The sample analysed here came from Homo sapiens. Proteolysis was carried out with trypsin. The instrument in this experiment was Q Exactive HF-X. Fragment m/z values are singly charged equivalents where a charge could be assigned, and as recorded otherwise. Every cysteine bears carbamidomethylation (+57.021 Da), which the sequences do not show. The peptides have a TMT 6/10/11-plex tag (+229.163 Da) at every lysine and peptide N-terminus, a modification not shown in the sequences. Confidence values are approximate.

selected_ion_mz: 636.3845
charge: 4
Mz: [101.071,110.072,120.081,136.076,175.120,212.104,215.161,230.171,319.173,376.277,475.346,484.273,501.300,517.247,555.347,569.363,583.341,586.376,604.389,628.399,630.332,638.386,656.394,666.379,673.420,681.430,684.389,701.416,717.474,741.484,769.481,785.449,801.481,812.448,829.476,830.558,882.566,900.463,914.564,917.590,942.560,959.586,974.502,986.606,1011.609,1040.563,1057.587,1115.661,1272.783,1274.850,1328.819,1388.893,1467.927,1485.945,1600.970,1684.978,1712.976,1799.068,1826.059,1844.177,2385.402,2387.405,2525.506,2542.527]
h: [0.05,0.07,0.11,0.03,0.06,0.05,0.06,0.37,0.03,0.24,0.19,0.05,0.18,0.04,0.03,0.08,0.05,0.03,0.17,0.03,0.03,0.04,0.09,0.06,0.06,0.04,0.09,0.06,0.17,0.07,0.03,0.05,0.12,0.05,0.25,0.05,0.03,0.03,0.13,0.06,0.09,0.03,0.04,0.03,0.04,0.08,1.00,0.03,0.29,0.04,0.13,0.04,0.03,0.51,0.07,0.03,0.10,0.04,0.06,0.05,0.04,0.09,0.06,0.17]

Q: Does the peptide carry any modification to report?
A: Nope.

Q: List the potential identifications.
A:
#1 RDVTQLDPNKSLLEVK | 0.99

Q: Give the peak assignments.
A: 101.071 Imm-Q | 212.104 int. PN | 230.171 whole tag | 376.277 y1 | 475.346 y2 | 484.273 b2-NH3 | 501.300 b2 | 569.363 int. PNK | 583.341 b3-NH3 | 586.376 y3-H2O | 604.389 y3 | 656.394 int. PNKS | 673.420 a4 | 684.389 b4-NH3 | 701.416 b4 | 717.474 y4 | 769.481 int. PNKSL | 801.481 a5 | 812.448 b5-NH3 | 829.476 b5 | 830.558 y5 | 882.566 int. PNKSLL | 914.564 a6 | 917.590 y6 | 942.560 b6 | 1040.563 b7-NH3 | 1057.587 b7 | 1274.850 y7 | 1388.893 y8 | 1467.927 y9-H2O | 1485.945 y9 | 1600.970 y10 | 1684.978 a11 | 1712.976 b11 | 1826.059 b12 | 2542.527 parent

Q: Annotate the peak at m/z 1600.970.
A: m/z 1600.970 is assigned as y10, that is, the last 10 residues (DPNKSLLEVK), charge 1+.

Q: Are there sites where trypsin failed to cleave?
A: 2, after R1 and K10.